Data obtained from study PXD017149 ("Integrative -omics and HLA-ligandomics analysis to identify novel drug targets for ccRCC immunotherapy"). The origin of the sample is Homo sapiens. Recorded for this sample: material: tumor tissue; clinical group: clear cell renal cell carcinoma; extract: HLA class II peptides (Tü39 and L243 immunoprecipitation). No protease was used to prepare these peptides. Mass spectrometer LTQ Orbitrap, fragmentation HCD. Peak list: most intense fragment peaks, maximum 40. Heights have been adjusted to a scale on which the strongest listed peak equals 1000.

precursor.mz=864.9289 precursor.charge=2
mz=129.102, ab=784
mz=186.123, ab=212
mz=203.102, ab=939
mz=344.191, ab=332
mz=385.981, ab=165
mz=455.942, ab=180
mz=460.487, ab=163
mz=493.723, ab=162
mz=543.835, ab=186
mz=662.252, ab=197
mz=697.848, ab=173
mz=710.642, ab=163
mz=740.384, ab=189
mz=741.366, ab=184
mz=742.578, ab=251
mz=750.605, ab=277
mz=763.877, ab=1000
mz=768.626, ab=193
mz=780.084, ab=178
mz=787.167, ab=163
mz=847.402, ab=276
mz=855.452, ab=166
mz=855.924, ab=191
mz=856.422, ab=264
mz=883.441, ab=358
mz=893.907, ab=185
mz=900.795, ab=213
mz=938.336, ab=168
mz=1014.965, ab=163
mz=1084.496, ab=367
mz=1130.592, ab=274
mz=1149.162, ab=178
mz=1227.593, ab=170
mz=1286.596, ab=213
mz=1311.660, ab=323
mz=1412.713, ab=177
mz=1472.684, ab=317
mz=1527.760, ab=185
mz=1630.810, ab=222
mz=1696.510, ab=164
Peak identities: 203.10 = y2 +PS; 1286.60 = y11; 1472.68 = y13 +SV; 344.19 = b4; 883.44 = b9; 1311.66 = b12 +KHY; 1412.71 = b13 +T; 763.88 = b14++ +N; 1130.59 = b11-H2O; 697.85 = b13-H2O++; 855.45 = a9; 855.92 = prec-H2O++; 186.12 = internal-GK; 856.42 = prec-H2O++ isotope
Likeliest peptide: AGKSVTCHVKHYTNPS
Confidence: 90%
Monoisotopic mass: 1727.8413 Da
Error: +1.1 ppm
Protein: Immunoglobulin heavy constant alpha 1 (IGHA1, P01876)
Protein positions: 79-94
Species: Homo sapiens
Precursor neutral mass: 1727.843 Da